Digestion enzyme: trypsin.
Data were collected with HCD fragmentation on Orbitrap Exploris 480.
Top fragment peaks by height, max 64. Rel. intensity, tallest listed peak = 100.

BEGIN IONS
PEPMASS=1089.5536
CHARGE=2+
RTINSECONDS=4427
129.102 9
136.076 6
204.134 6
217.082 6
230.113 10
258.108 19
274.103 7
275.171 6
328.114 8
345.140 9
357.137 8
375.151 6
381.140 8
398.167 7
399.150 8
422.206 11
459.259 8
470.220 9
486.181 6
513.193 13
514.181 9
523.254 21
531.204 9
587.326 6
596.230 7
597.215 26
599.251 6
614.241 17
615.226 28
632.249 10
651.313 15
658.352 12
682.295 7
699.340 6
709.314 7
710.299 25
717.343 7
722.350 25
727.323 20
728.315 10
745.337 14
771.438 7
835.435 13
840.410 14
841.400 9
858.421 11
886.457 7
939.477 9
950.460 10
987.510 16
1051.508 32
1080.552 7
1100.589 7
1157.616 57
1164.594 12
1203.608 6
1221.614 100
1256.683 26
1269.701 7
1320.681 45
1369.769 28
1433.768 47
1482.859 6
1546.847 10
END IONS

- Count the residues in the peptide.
  Residues: 21.

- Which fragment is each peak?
  204.134 = y2+, 275.171 = y3+, 422.206 = y4+, 523.254 = y5+, 651.313 = y6+, 722.350 = y7+, 835.435 = y8+, 950.460 = y9+, 1051.508 = y10+, 1164.594 = y11+, 1221.614 = y12+, 1320.681 = y13+, 1433.768 = y14+, 1546.847 = y15+, 258.108 = b2+, 345.140 = b3+, 531.204 = b5+, 632.249 = b6+, 745.337 = b7+, 858.421 = b8+, 129.102 = y1-H2O+, 459.259 = y5-CH4SO+, 658.352 = y7-CH4SO+, 771.438 = y8-CH4SO+, 886.457 = y9-CH4SO+, 987.510 = y10-CH4SO+, 1100.589 = y11-CH4SO+, 1157.616 = y12-CH4SO+, 1203.608 = y12-H2O+, 1256.683 = y13-CH4SO+, 1369.769 = y14-CH4SO+, 1482.859 = y15-CH4SO+, 328.114 = b3-NH3+, 398.167 = b4-H2O+, 399.150 = b4-NH3+, 513.193 = b5-H2O+, 514.181 = b5-NH3+, 614.241 = b6-H2O+, 615.226 = b6-NH3+, 727.323 = b7-H2O+, 728.315 = b7-NH3+, 840.410 = b8-H2O+, 841.400 = b8-NH3+, 939.477 = b9-H2O+, 230.113 = a2+, 717.343 = a7+, 1080.552 = p-H2O++, 217.082 = internal-ES, 274.103 = internal-SAD, 375.151 = internal-SADT

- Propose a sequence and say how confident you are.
  QESADTILVGITDIAQTM(ox)AGK (confidence 0.99)

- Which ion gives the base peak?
  The peak at m/z 1221.614 is y12+: the last 12 residues (GITDIAQTMAGK), charge 1+.

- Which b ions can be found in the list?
  b2, b3, b5, b6, b7 and b8.